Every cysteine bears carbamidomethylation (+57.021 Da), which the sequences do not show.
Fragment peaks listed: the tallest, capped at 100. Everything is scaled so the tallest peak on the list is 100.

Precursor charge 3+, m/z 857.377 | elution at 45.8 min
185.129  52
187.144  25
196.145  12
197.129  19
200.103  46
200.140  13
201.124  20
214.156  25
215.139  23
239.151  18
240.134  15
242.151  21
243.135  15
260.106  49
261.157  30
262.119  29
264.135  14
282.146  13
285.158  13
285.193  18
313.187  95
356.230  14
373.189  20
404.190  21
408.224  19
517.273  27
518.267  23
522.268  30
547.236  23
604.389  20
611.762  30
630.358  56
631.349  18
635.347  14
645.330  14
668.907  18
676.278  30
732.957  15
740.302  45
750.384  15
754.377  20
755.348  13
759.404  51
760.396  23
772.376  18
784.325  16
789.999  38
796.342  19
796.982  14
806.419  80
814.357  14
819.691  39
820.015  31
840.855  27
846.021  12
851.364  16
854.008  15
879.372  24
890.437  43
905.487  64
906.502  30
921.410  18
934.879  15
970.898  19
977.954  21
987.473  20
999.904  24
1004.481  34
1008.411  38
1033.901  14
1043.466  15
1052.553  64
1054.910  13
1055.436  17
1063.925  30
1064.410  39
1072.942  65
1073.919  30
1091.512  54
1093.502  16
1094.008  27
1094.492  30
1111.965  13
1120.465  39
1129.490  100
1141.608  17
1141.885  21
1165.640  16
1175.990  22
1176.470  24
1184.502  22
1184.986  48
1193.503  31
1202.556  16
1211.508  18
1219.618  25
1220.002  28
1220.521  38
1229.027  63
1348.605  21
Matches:
- IAQLEEELEEEQSNMELLNDR, carrying a calcium ion in place of two protons (+37.947 Da) at an undetermined site: 90%
Protein: Myosin-10 (MYH10, P35580)
Identified fragments:
y18(2+) 1129.49
b3 313.19
y17(2+) 1072.94
y20(2+) 1229.03
y5 630.36
y9 1091.51
b2 185.13
y6 759.40
y19-NH3(2+) 1184.99
internal AQ 200.10
y7 890.44
y17-NH3(2+) 1064.41
y18-H2O(2+) 1120.47
y20(3+) 819.69
y20-NH3(2+) 1220.52
y16(2+) 1008.41
y8 1004.48
y19(2+) 1193.50
y17-H2O(2+) 1063.93
y20-H2O(2+) 1220.00
y4 517.27
internal QL-CO 214.16
y16-NH3(2+) 999.90
y14(2+) 879.37
internal LE-CO 215.14
y19-H2O(2+) 1184.50
internal QL 242.15
y3 404.19
y11 1348.61
y8-NH3 987.47
a3 285.19
precursor-H2O(3+) 851.36
y10-NH3 1202.56
internal LE 243.14
y15-H2O(2+) 934.88

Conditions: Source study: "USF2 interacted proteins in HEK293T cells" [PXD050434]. The sample is from Homo sapiens. Recorded for this sample: strain: HEK293T; material: cells; genotype: overexpression of GFP-USF2; treatment: GFP-Trap pull-down (bait GFP-USF2); extract: GFP-Trap eluate. Digestion was done with trypsin. Which instrument and fragmentation? Orbitrap Exploris 240 and HCD.